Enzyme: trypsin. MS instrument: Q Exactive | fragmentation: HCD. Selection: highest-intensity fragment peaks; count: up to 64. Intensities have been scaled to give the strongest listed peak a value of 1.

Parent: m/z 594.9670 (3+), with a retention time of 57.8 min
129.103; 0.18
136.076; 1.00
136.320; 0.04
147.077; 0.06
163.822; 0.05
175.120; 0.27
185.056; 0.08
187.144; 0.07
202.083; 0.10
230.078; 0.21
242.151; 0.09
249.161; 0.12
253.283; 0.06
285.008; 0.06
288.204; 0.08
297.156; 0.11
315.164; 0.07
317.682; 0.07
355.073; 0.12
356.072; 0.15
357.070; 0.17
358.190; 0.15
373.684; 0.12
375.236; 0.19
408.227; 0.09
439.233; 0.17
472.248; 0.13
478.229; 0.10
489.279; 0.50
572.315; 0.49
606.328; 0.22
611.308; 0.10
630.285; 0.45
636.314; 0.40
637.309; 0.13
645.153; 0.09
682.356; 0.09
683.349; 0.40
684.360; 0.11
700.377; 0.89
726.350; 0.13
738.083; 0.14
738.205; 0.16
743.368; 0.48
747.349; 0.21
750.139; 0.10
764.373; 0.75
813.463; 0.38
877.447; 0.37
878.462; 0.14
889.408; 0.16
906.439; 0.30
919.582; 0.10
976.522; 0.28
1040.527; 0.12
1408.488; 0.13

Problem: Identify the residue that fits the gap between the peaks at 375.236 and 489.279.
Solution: A difference of 114.043 is observed; it matches asparagine (N), residue mass 114.043.

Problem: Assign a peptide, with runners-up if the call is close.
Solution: DNAKNSLYLQM(+15.99)NSLR, 99%

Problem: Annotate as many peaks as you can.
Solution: 136.076 -> imm Y | 175.120 -> y1 | 202.083 -> a2 | 230.078 -> b2 | 242.151 -> internal LQ | 288.204 -> y2 | 373.684 -> y6-H2O++ | 375.236 -> y3 | 439.233 -> y7++ | 472.248 -> y4-NH3 | 478.229 -> internal NSLY | 489.279 -> y4 | 572.315 -> y5-CH4SO | 630.285 -> b6 | 636.314 -> y5 | 700.377 -> y6-CH4SO | 726.350 -> b7-NH3 | 743.368 -> b7 | 747.349 -> y6-NH3 | 764.373 -> y6 | 813.463 -> y7-CH4SO | 889.408 -> b8-NH3 | 906.439 -> b8 | 976.522 -> y8-CH4SO | 1040.527 -> y8

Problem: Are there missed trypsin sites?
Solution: 1; cleavage was missed after K4.